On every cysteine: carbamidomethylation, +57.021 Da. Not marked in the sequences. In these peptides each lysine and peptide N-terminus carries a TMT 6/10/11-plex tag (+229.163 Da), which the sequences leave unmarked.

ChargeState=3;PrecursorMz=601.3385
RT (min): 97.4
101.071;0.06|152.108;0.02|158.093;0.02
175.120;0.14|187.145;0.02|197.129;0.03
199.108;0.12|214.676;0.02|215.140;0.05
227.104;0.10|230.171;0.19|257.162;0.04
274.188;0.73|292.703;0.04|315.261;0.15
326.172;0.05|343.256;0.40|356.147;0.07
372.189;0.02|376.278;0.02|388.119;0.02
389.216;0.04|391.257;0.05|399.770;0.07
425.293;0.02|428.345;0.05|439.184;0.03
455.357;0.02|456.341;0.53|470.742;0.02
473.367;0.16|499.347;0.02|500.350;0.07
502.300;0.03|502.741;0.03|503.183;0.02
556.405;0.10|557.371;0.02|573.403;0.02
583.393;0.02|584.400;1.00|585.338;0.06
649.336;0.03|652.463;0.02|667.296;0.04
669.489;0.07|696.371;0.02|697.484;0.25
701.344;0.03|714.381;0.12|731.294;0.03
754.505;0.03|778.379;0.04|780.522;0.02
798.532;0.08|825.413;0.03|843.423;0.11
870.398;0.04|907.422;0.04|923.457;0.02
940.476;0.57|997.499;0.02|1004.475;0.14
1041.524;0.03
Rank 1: IIQITPEEM[Oxidation]LDVR
How sure: firm
Precursor mass error: +4.3 ppm; Cleavages seen: 12 of 12; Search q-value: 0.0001; Source protein: ABC transporter related (Dhaf_1560, B8FP85); Residues: 529-541; Organism: Desulfitobacterium hafniense; Neutral mass: 1800.994 Da; Order not shown by the fragments: none
Assignments:
101.071;0.06 [imm Q]|152.108;0.02 [?]|158.093;0.02 [y1-NH3]
175.120;0.14 [y1]|187.145;0.02 [int. IT-CO]|197.129;0.03 [int. IT-H2O]
199.108;0.12 [int. TP]|214.676;0.02 [?]|215.140;0.05 [int. IT]
227.104;0.10 [int. PE]|230.171;0.19 [intact tag]|257.162;0.04 [y2-NH3]
274.188;0.73 [y2]|292.703;0.04 [?]|315.261;0.15 [a1]
326.172;0.05 [?]|343.256;0.40 [b1]|356.147;0.07 [int. PEE]
372.189;0.02 [y3-NH3]|376.278;0.02 [?]|388.119;0.02 [?]
389.216;0.04 [y3]|391.257;0.05 [?]|399.770;0.07 [?]
425.293;0.02 [?]|428.345;0.05 [a2]|439.184;0.03 [?]
455.357;0.02 [?]|456.341;0.53 [b2]|470.742;0.02 [y8-CH4SO++]
473.367;0.16 [?]|499.347;0.02 [?]|500.350;0.07 [?]
502.300;0.03 [y4]|502.741;0.03 [y8++]|503.183;0.02 [int. PEEM[Oxidation]]
556.405;0.10 [a3]|557.371;0.02 [?]|573.403;0.02 [?]
583.393;0.02 [?]|584.400;1.00 [b3]|585.338;0.06 [y5-CH4SO]
649.336;0.03 [y5]|652.463;0.02 [?]|667.296;0.04 [?]
669.489;0.07 [a4]|696.371;0.02 [?]|697.484;0.25 [b4]
701.344;0.03 [?]|714.381;0.12 [y6-CH4SO]|731.294;0.03 [int. PEEM[Oxidation]LD]
754.505;0.03 [?]|778.379;0.04 [y6]|780.522;0.02 [b5-H2O]
798.532;0.08 [b5]|825.413;0.03 [?]|843.423;0.11 [y7-CH4SO]
870.398;0.04 [?]|907.422;0.04 [y7]|923.457;0.02 [?]
940.476;0.57 [y8-CH4SO]|997.499;0.02 [?]|1004.475;0.14 [y8]
1041.524;0.03 [y9-CH4SO]

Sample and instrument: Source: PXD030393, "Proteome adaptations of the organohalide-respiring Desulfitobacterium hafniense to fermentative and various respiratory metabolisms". Sample organism: Desulfitobacterium hafniense DCB-2. The sample: strain: DCB-2; material: cells; extract: OFF-Gel peptide fraction; fraction: 01. Protease for the digest: trypsin. Fragmentation: HCD; instrument: Orbitrap Fusion Lumos.